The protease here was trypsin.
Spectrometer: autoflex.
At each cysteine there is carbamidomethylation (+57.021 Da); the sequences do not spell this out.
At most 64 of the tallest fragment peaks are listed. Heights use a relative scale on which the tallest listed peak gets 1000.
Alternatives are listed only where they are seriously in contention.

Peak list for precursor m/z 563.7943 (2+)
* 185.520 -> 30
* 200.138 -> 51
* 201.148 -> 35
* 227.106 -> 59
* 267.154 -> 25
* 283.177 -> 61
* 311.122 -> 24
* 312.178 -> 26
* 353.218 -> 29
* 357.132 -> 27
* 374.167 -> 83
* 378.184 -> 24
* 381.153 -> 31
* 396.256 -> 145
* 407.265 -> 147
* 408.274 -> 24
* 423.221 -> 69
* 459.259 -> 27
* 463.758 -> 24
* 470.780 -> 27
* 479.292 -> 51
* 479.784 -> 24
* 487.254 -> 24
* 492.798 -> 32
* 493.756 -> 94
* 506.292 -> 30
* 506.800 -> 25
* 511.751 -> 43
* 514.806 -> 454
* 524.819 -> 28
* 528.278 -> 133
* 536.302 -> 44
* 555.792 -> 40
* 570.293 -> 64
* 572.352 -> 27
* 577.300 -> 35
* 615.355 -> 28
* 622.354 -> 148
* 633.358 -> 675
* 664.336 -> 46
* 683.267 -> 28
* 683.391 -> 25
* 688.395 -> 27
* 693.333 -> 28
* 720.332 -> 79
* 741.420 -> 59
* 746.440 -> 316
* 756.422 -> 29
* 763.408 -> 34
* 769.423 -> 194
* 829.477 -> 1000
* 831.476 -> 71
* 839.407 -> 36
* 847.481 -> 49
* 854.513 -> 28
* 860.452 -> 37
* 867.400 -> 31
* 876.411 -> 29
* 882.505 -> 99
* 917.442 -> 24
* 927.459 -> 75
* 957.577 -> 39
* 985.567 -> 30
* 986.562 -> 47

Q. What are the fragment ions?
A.
  200.138 b2
  283.177 b3-H3PO4
  374.167 int. PEF
  381.153 b3
  396.256 b4-H3PO4
  407.265 y3
  479.292 y8-H3PO4^2
  487.254 int. LPEF
  514.806 prec-H3PO4^2
  528.278 y8^2
  536.302 y4
  615.355 y5-H2O
  622.354 b6-H3PO4
  633.358 y5
  720.332 b6
  746.440 y6
  769.423 b7-H3PO4
  829.477 y7-H3PO4
  839.407 a7
  867.400 b7
  882.505 b8-H3PO4
  927.459 y7
  957.577 y8-H3PO4

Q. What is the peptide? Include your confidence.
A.
1) AKT[+79.9663]LPEFIK, probability 99%

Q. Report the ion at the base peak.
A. The ion observed at m/z 829.477 is y7-H3PO4. It represents the last 7 residues (TLPEFIK), charge 1+ after loss of phosphoric acid.